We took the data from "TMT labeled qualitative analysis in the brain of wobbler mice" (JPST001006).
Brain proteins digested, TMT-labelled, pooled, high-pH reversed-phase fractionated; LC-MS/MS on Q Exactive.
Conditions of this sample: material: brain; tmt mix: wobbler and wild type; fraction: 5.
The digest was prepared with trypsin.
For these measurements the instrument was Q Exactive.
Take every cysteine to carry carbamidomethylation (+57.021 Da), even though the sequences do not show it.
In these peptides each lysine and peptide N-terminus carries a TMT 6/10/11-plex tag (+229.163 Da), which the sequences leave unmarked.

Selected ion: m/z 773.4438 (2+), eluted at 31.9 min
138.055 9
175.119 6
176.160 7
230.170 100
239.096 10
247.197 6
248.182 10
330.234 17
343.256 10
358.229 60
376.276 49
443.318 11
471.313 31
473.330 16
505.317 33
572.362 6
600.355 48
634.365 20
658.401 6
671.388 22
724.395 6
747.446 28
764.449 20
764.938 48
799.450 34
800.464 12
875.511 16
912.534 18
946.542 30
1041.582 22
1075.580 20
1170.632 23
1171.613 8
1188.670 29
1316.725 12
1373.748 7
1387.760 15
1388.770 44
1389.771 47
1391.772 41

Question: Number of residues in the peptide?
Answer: 9 residues in total.

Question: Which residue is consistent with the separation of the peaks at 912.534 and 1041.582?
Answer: Observed 129.048, residue mass 129.043, matched to glutamate (E).

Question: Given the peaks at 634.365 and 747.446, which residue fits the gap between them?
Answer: The gap amounts to 113.081; the matching residue is leucine or isoleucine (L/I) at residue mass 113.084.

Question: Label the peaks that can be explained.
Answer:
376.276: y1+
505.317: y2+
634.365: y3+
747.446: y4+
875.511: y5+
946.542: y6+
1075.580: y7+
1188.670: y8+
358.229: b1+
471.313: b2+
600.355: b3+
671.388: b4+
799.450: b5+
912.534: b6+
1041.582: b7+
1170.632: b8+
330.234: a1+
443.318: a2+
572.362: a3+
764.449: prec-H2O++
764.938: prec-NH3++
230.170: cleaved tag

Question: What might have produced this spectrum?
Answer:
1. QLEAQLEEK [very strong, 99%]

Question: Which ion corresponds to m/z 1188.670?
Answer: Peak m/z 1188.670 -> y8+: the last 8 residues (LEAQLEEK), charge 1+.

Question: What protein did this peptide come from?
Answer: Liprin-alpha-3 (Ppfia3, P60469), residues 401 to 409.

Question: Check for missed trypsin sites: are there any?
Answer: No site was missed.

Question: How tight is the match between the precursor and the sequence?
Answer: m/z calculated: 773.4481. Resulting error: -5.5 ppm.